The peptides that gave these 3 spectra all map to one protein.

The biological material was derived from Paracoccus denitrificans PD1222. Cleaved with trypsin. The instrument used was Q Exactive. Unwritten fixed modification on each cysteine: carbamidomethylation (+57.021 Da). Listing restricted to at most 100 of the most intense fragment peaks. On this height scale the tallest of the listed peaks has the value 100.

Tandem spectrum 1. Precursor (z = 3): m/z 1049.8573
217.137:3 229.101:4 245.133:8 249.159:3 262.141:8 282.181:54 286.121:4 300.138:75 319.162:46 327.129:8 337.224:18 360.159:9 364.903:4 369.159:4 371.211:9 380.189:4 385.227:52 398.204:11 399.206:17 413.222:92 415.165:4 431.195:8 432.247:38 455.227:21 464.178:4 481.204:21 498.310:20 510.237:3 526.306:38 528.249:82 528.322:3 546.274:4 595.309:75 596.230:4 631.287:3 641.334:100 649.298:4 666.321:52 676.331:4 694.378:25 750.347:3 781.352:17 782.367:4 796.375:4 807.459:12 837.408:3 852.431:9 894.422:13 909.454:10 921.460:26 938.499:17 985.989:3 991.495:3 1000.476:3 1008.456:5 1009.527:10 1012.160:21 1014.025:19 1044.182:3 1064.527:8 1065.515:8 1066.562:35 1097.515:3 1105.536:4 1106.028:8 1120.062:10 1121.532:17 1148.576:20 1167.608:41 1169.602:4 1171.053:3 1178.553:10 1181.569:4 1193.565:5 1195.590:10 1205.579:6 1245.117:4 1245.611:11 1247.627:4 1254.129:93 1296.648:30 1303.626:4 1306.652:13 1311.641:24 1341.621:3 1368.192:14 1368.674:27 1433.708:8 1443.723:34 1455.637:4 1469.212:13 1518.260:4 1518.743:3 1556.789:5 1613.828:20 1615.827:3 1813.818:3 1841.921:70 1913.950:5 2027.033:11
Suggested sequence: IPAMIDPNGPDGKPMGLFETGAMLVYLGDK, 0.99
Peak assignments: b6 641.334, y24 2+ 1254.129, b4 413.222, internal PAMID 528.249, internal PAM 300.138, y5 595.309, y17 1841.921, b3 282.181, a4 385.227, y3 319.162, y11 1167.608, y4 432.247, b5 526.306, y10 1066.562, y13 1443.723, y12 1296.648, y17 2+ 921.460, y6 694.378, y25 2+ 1311.641, internal PNGPD 481.204, y29 3+ 1012.160, y15 1613.828, a5 498.310, y22 2+ 1148.576, y19 2+ 1014.025, internal PMGL 399.206, y8 938.499, b11 1121.532, y26 2+ 1368.192, y28 2+ 1469.212, b13 1306.652, y7 807.459, y24-NH3 2+ 1245.611, y19 2027.033, internal PDGK 398.204, b9 909.454, y21 2+ 1120.062, y9 1009.527, b12 1178.553, b8 852.431, internal MID 360.159, y27 2+ 1433.708, internal DPN 327.129, internal AMID 431.195, y2 262.141, internal MI 245.133, y23 2+ 1205.579, y14 1556.789, b16 2+ 796.375, internal PMGLF 546.274, internal PMG 286.121, b22 2+ 1105.536, y24-H2O 2+ 1245.117, internal PM 229.101, internal MI-CO 217.137, precursor-NH3 3+ 1044.182, b23 2+ 1171.053

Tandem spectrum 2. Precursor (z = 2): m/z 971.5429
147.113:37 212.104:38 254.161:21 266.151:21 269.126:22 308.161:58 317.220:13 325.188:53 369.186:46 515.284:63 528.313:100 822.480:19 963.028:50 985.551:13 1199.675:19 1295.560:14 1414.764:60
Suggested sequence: RPDVIQLYTLNTPNGIK, 0.99
Peak assignments: y5 528.313, b12 1414.764, precursor-NH3 2+ 963.028, b3 369.186, internal PN 212.104, y1 147.113, internal PNG 269.126, b2 254.161, b10 1199.675, b7 822.480, b8 985.551, y3 317.220

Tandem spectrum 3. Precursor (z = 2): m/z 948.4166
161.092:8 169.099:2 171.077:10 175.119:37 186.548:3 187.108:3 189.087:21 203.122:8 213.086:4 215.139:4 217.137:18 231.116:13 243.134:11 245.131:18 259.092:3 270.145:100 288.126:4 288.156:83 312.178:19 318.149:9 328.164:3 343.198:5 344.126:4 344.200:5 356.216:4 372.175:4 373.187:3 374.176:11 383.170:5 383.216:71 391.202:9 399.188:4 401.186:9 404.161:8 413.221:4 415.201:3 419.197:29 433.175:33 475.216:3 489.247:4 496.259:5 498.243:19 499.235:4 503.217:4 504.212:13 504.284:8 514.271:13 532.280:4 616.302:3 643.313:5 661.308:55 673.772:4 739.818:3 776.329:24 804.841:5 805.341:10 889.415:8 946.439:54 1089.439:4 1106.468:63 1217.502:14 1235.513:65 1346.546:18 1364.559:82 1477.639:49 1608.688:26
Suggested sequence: TSVMLEECGLDYDAHR, 0.99
Peak assignments: b3-H2O 270.145, b3 288.156, y11 1364.559, y3 383.216, y9 1106.468, y5 661.308, y8 946.439, y12 1477.639, y1 175.119, b4 419.197, y13 1608.688, y6 776.329, b2 189.087, y2 312.178, y4 498.243, internal ML 245.131, internal ML-CO 217.137, y11-H2O 1346.546, b5-H2O 514.271, internal VM 231.116, internal MLE 374.176, internal LE 243.134, y13 2+ M+1 805.341, b2-H2O 171.077, internal SVM 318.149, a4 391.202, b4-H2O 401.186, y7 889.415, a2 161.092, internal VM-CO 203.122, a5 504.284, y13 2+ 804.841, b6-H2O 643.313, internal VML 344.200, b5 532.280, y9-NH3 1089.439, internal MLEE 503.217, y11-H2O 2+ 673.772, internal LE-CO 215.139, internal LEE 372.175, internal EE 259.092, internal SV 187.108, internal SV-H2O 169.099

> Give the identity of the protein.
Glutathione S-transferase, N-terminal domain (Pden_2264, A1B4B2).

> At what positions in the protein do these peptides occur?
RPDVIQLYTLNTPNGIK (22-38), TSVMLEECGLDYDAHR (39-54), IPAMIDPNGPDGKPMGLFETGAMLVYLGDK (77-106).

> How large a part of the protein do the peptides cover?
That is 63 of 238 residues, so 26%.